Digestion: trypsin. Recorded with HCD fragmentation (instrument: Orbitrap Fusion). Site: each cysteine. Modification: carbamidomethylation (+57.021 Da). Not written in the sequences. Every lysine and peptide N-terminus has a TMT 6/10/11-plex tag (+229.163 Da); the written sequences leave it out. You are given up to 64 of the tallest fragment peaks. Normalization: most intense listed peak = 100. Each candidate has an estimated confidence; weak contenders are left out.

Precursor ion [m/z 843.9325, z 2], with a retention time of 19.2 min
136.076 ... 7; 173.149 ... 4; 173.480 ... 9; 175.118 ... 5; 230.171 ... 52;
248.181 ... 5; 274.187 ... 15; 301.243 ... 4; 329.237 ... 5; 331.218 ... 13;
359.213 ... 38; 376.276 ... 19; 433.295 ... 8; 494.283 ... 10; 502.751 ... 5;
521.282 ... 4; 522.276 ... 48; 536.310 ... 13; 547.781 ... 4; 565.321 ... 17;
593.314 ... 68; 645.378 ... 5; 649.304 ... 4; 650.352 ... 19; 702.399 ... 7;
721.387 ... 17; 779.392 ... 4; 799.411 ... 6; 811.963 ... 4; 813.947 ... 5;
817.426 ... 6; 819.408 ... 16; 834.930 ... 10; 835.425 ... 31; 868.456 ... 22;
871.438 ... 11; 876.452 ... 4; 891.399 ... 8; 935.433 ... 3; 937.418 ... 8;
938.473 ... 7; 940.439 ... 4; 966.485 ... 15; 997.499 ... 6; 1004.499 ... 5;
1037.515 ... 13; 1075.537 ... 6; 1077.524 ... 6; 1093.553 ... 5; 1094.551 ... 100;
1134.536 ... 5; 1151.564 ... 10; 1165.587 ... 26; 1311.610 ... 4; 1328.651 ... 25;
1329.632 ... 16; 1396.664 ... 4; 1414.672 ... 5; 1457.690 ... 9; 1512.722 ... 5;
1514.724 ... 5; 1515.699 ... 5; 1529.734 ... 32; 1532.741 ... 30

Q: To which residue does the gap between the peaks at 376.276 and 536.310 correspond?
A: Difference 160.034, in line with cysteine (C) with carbamidomethylation (residue mass 160.031).

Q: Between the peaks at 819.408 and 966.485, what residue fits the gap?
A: They sit 147.077 apart, and that matches phenylalanine (F) (residue mass 147.068).

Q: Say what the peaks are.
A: immonium Y 136.076, whole tag 230.171, a1 331.218, b1 359.213, y1 376.276, a2 494.283, b2 522.276, y2 536.310, y7(2+) 547.781, a3 565.321, b3 593.314, y3 650.352, y4 721.387, b5 819.408, precursor-H2O(2+) 834.930, precursor-NH3(2+) 835.425, y5 868.456, b6 966.485, y6 997.499, b7 1037.515, y7-NH3 1077.524, y7 1094.551, b8-NH3 1134.536, b8 1151.564, y8 1165.587, y9 1328.651

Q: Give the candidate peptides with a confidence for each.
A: EYAPEFANCK
P(correct): 0.99
Lower-ranked matches: n/a

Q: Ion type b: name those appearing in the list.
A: b1, b2, b3, b5, b6, b7 and b8.

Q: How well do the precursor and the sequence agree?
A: Since the calculated m/z is 843.9317, the error works out to +0.9 ppm.

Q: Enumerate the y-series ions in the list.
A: y1, y2, y3, y4, y5, y6, y7, y8 and y9.